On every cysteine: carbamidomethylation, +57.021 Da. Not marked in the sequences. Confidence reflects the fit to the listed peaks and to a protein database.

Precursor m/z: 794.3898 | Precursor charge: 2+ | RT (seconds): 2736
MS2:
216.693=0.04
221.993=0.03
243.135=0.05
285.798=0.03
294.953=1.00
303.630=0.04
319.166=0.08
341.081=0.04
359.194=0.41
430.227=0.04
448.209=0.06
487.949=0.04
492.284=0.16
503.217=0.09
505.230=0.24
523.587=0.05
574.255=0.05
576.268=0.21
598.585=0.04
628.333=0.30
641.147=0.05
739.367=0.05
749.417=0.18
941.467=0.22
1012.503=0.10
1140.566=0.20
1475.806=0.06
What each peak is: {"y3": 359.194, "y4": 430.227, "y6": 628.333, "y9": 941.467, "y10": 1012.503, "y12": 1140.566, "b2": 319.166, "b3": 448.209, "b4": 505.230, "b5": 576.268, "y7-NH3": 739.367, "int LE": 243.135}
Match: [Acetyl]-YLEGAAGQQPTAPDK
ID confidence: 99%
Modified residues: acetylation on the N-terminus; Theoretical neutral mass: 1586.7577 Da; Cleavages seen: 8 of 14; Source protein: Sodium-dependent phosphate transport protein 2B (SLC34A2, O95436); Protein positions: 17-31; Neutral mass: 1586.765 Da; Residues the ladder does not order: Y1-L2, G7-Q9, P10-T11, P13-K15

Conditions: The sample comes from Homo sapiens. Digested with trypsin. Fragmentation used: HCD.